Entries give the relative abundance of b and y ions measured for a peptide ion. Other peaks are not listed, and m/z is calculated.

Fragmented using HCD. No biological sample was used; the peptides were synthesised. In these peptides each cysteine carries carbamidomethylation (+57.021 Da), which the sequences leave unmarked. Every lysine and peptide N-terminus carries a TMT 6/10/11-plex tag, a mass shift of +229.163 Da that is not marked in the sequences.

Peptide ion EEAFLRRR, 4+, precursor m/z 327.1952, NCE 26
175.119 = 21% "y1"
249.829 = 10% "y5+++"
273.508 = 70% "y6+++"
300.706 = 20% "y4++"
316.523 = 24% "y7+++"
331.220 = 40% "y2"
359.213 = 100% "b1"
374.240 = 55% "y5++"
409.759 = 38% "y6++"
474.280 = 14% "y7++"
488.255 = 87% "b2"
559.292 = 19% "b3"

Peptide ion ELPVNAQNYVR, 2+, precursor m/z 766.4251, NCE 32
175.119 = 33% "y1"
274.187 = 3% "y2"
359.213 = 95% "b1"
437.251 = 4% "y3"
472.297 = 77% "b2"
530.780 = 4% "y9++"
551.294 = 3% "y4"
569.350 = 5% "b3"
668.418 = 18% "b4"
679.352 = 3% "y5"
750.389 = 8% "y6"
782.461 = 15% "b5"
853.498 = 11% "b6"
864.432 = 11% "y7"
963.501 = 7% "y8"
981.557 = 10% "b7"
1060.553 = 100% "y9"
1095.600 = 10% "b8"
1173.637 = 35% "y10"
1258.663 = 7% "b9"
1357.731 = 11% "b10"

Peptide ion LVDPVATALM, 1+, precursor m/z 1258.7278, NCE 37
343.254 = 36% "b1"
442.323 = 20% "b2"
557.350 = 100% "b3"
654.402 = 12% "b4"
753.471 = 16% "b5"
824.508 = 11% "b6"
925.556 = 7% "b7"
996.593 = 4% "b8"
1109.677 = 1% "b9"

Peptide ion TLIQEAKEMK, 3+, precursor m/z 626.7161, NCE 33
331.218 = 38% "b1"
376.276 = 38% "y1"
444.302 = 38% "b2"
497.312 = 25% "y4++"
507.316 = 38% "y2"
532.831 = 100% "y5++"
557.386 = 25% "b3"
597.352 = 25% "y6++"
621.895 = 38% "b7++"
636.359 = 25% "y3"
661.381 = 62% "y7++"
685.445 = 12% "b4"
686.416 = 50% "b8++"
717.923 = 50% "y8++"
751.936 = 12% "b9++"
774.465 = 50% "y9++"
814.487 = 25% "b5"

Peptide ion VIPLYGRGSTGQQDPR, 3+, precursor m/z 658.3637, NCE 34
175.119 = 6% "y1"
272.172 = 100% "y2"
329.239 = 10% "b1"
442.323 = 11% "b2"
514.826 = 1% "b7++"
637.377 = 1% "b10++"
652.460 = 2% "b4"
851.460 = 60% "b14++"

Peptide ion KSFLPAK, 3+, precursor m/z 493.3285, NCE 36
272.686 = 16% "y3++"
294.218 = 6% "b1++"
329.228 = 1% "y4++"
337.734 = 17% "b2++"
376.276 = 37% "y1"
411.268 = 75% "b3++"
447.313 = 20% "y2"
467.810 = 56% "b4++"
516.336 = 4% "b5++"
544.366 = 100% "y3"
551.855 = 6% "b6++"
587.428 = 4% "b1"
657.450 = 15% "y4"
674.460 = 3% "b2"
804.518 = 4% "y5"
821.529 = 11% "b3"
891.550 = 8% "y6"
934.613 = 14% "b4"
1102.703 = 1% "b6"

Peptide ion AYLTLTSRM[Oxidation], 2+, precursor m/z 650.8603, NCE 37
166.053 = 5% "y1"
301.207 = 21% "b1"
464.271 = 21% "b2"
568.337 = 12% "b8++"
577.355 = 100% "b3"
678.402 = 36% "b4"
724.366 = 1% "y6"
791.486 = 23% "b5"
837.450 = 2% "y7"
892.534 = 14% "b6"
979.566 = 9% "b7"
1000.513 = 3% "y8"

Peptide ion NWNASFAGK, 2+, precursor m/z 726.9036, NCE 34
344.213 = 100% "b1"
376.276 = 80% "y1"
433.297 = 69% "y2"
504.334 = 82% "y3"
530.292 = 38% "b2"
644.335 = 48% "b3"
651.403 = 31% "y4"
715.372 = 50% "b4"
738.435 = 69% "y5"
802.405 = 46% "b5"
809.472 = 52% "y6"
923.515 = 68% "y7"
949.473 = 27% "b6"
1020.510 = 33% "b7"
1077.531 = 22% "b8"
1109.594 = 40% "y8"

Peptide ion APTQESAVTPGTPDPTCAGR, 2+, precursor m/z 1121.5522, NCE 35
175.119 = 3% "y1"
232.140 = 1% "y2"
301.207 = 23% "b1"
303.178 = 2% "y3"
463.208 = 2% "y4"
499.308 = 2% "b3"
627.366 = 4% "b4"
661.309 = 100% "y6"
756.409 = 8% "b5"
843.441 = 5% "b6"
873.388 = 6% "y8"
914.478 = 14% "b7"
1013.547 = 16% "b8"
1031.458 = 2% "y10"
1114.594 = 15% "b9"
1128.510 = 18% "y11"
1229.558 = 10% "y12"
1268.668 = 1% "b11"
1328.626 = 4% "y13"
1369.716 = 3% "b12"
1399.663 = 3% "y14"
1486.695 = 6% "y15"
1581.796 = 8% "b14"
1615.738 = 3% "y16"
1743.797 = 1% "y17"
1941.897 = 6% "y19"

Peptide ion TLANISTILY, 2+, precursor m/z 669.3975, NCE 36
182.081 = 5% "y1"
295.165 = 9% "y2"
331.218 = 2% "b1"
444.302 = 8% "b2"
515.339 = 16% "b3"
629.382 = 100% "b4"
742.466 = 25% "b5"
829.498 = 16% "b6"
930.546 = 31% "b7"
1043.630 = 5% "b8"

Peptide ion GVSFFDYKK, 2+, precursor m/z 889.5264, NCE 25
287.192 = 5% "b1"
376.276 = 20% "y1"
386.260 = 23% "b2"
473.292 = 10% "b3"
506.316 = 3% "y4++"
579.850 = 2% "y5++"
620.361 = 13% "b4"
653.384 = 2% "y6++"
696.900 = 6% "y7++"
701.892 = 11% "b8++"
733.534 = 8% "y2"
746.434 = 4% "y8++"
767.429 = 10% "b5"
882.456 = 100% "b6"
896.597 = 92% "y3"
1011.624 = 11% "y4"
1045.519 = 6% "b7"
1158.692 = 14% "y5"
1305.761 = 8% "y6"
1392.793 = 20% "y7"
1402.777 = 10% "b8"
1491.861 = 3% "y8"

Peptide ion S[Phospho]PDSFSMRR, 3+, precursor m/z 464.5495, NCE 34
175.119 = 21% "y1"
231.634 = 1% "y3++"
275.150 = 4% "y4++"
348.684 = 5% "y5++"
392.200 = 100% "y6++"
397.169 = 17% "b1"
449.714 = 2% "y7++"
462.261 = 2% "y3"
498.240 = 30% "y8++"
549.293 = 4% "y4"
609.248 = 14% "b3"
696.280 = 1% "b4"